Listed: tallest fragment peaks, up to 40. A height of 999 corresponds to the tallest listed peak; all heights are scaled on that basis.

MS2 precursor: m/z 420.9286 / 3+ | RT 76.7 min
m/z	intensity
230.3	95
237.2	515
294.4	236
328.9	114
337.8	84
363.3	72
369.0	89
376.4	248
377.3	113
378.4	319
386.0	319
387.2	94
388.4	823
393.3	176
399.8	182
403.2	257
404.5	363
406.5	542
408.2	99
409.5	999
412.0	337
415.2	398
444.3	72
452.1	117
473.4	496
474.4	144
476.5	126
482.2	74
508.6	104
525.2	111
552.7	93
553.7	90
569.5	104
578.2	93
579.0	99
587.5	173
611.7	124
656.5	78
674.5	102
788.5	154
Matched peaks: 376.4 y1 +K[TMT6plex] | 473.4 y2 +P | 237.2 y2^2 | 788.5 b5 | 294.4 y3^2 or b3^2 | 328.9 b4-18^2 or y4-18^2 | 337.8 y4^2 or b4^2 | 569.5 b3-18 or y3-18 | 587.5 y3 or b3 | 674.5 y4 or b4 | 415.2 parent-18^3
Interpretation: [TMT6plex]-MILSNPK[TMT6plex], very high, 98%
Modifications: a TMT 6/10/11-plex tag on the N-terminus and a TMT 6/10/11-plex tag on K7
Formula: C51[13C]8H103N11[15N]2O14S
Monoisotopic mass: 1259.7677 Da
Precursor error: -3.0 ppm
Explained intensity: 30%
Bond coverage: 2 of 6
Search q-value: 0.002
Protein's organism: Homo sapiens
Observed mass: 1259.764 Da
Residues whose order the peaks leave open: M1-N5

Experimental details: Organism(s): Homo sapiens. Cleaved with trypsin. Instrument: Orbitrap Fusion Lumos; fragmentation: CID. Expect fragment mass errors of up to 0.5 m/z.